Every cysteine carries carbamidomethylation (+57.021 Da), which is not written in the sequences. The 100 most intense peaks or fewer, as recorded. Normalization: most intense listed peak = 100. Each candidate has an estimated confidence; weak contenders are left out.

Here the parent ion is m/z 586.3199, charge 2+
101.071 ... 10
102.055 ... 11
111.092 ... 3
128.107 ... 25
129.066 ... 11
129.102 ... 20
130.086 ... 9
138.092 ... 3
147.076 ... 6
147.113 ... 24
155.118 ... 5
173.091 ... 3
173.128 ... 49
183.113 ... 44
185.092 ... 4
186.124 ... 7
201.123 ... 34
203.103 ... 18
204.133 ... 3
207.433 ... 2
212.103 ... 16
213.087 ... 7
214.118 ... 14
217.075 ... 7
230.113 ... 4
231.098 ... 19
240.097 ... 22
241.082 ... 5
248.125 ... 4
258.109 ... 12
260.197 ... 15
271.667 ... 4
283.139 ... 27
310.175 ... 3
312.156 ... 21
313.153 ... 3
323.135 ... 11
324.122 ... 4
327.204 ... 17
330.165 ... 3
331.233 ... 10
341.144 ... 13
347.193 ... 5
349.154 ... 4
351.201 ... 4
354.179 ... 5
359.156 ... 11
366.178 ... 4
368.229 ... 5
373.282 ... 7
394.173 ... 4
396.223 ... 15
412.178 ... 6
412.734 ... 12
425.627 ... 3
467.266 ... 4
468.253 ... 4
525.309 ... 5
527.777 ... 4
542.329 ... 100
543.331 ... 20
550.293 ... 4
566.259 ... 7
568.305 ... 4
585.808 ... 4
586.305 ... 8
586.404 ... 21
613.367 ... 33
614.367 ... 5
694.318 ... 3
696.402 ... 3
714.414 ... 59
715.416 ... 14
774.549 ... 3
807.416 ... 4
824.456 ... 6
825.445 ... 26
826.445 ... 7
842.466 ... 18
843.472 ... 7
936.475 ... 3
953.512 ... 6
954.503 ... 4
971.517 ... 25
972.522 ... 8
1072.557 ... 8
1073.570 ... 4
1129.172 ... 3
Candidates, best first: {"VTEQTAPNALK": "99%"}
Modified residues: none
Monoisotopic mass: 1170.6245 Da
Precursor error: +0.7 ppm
Share of listed intensity explained: 75%
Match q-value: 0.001
Protein: Bromo domain-containing protein (H312_02738, A0A059EYC7)
Species: Anncaliia algerae
Observed mass: 1170.625 Da
Stretches of unproven order: P7-N8
Peak labels:
immonium Q: 101.07
immonium E: 102.06
y1-H2O: 129.10
y1-NH3: 130.09
y1: 147.11
int(TA): 173.09
a2: 173.13
b2-H2O: 183.11
b2: 201.12
int(TE-CO): 203.10
int(PN): 212.10
int(TE-H2O): 213.09
int(QT): 230.11
int(TE): 231.10
int(EQ-H2O): 240.10
int(EQ): 258.11
y2: 260.20
y5^2+: 271.67
int(APN): 283.14
b3-H2O: 312.16
b3: 330.17
y3: 331.23
int(TEQ-H2O): 341.14
int(APNA): 354.18
int(TEQ): 359.16
int(PNAL): 396.22
y8-H2O^2+: 412.73
y10-H2O^2+: 527.78
y5: 542.33
y5 isotope: 543.33
y6: 613.37
y6 isotope: 614.37
y7-H2O: 696.40
y7: 714.41
y7 isotope: 715.42
y8-H2O: 824.46
y8-NH3: 825.45
y8-NH3 isotope: 826.45
y8: 842.47
y8 isotope: 843.47
y9-H2O: 953.51
y9: 971.52
y9 isotope: 972.52
y10: 1072.56
y10 isotope: 1073.57

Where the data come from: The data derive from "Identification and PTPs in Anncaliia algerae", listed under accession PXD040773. Material from Anncaliia algerae was analysed. Spores germinated 2 h at 20 °C; polar tubes sonicated and purified by centrifugation; proteins extracted (total SDS/DTT, SDS, or sequential SDS then DTT), trypsin digested; nano-LC C18, Q Exactive HF-X, data-dependent acquisition, Mascot search. The protein sample was treated with trypsin for digestion. Ions fragmented via HCD.